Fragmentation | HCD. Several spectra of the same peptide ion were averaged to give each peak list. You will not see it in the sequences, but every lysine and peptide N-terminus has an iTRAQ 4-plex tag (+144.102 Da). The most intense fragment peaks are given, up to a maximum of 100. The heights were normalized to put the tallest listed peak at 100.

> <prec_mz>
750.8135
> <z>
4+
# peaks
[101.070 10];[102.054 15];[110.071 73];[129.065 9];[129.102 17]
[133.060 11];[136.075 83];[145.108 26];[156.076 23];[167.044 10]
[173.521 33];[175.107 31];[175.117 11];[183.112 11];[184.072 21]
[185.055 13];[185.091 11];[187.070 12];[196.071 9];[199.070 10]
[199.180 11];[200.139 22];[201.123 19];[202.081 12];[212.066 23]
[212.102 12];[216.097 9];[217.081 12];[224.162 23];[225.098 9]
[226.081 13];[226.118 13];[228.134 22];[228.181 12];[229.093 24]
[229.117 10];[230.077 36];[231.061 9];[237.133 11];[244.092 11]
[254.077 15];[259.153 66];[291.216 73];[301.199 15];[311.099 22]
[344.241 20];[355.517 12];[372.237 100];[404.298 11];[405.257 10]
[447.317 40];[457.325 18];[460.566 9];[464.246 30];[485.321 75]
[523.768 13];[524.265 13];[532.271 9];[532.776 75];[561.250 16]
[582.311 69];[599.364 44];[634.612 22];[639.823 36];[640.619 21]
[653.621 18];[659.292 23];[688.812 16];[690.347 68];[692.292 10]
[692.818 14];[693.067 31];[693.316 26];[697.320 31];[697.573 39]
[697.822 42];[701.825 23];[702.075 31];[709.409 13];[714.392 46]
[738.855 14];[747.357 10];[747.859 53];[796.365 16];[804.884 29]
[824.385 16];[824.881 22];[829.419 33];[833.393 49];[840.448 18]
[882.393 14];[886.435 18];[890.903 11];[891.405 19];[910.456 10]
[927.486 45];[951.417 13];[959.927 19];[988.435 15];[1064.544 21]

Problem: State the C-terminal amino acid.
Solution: The residue is lysine (K).

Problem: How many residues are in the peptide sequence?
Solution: 23 residues long.

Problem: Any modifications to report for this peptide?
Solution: Yes. What should be reported: phosphorylation on S8 and phosphorylation on S9.

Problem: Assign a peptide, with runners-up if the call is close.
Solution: NILNDDGS[+79.9663]S[+79.9663]DGNDTDVHSMFDRK
Probability: 0.99

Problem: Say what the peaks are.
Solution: 291.216 (y1), 447.317 (y2), 224.162 (y2++), 709.409 (y4), 840.448 (y5), 927.486 (y6), 464.246 (y6++), 1064.544 (y7), 532.776 (y7++), 355.517 (y7+++), 582.311 (y8++), 639.823 (y9++), 690.347 (y10++), 460.566 (y10+++), 747.859 (y11++), 804.884 (y12++), 833.393 (y13++), 890.903 (y14++), 259.153 (b1), 372.237 (b2), 485.321 (b3), 599.364 (b4), 714.392 (b5), 829.419 (b6), 886.435 (b7), 910.456 (y6-NH3), 523.768 (y7-H2O++), 524.265 (y7-NH3++), 738.855 (y11-H2O++), 796.365 (y12-NH3++), 824.385 (y13-H2O++), 824.881 (y13-NH3++), 882.393 (y14-NH3++), 344.241 (a2), 457.325 (a3), 199.070 (int DT-H2O), 200.139 (int LN-CO), 202.081 (int ND-CO), 217.081 (int DT), 225.098 (int HS), 228.134 (int LN), 230.077 (int ND), 231.061 (int DD), 237.133 (int VH), 110.071 (immonium H), 145.108 (cleaved tag), 891.405 (y14++ isotope)

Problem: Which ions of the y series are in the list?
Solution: y1, y2, y4, y5, y6, y7, y8, y9, y10, y11, y12, y13 and y14.

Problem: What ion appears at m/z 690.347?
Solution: At m/z 690.347: y10++, corresponding to the last 10 residues (TDVHSMFDRK), charge 2+.

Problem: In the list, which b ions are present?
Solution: b1, b2, b3, b4, b5, b6 and b7.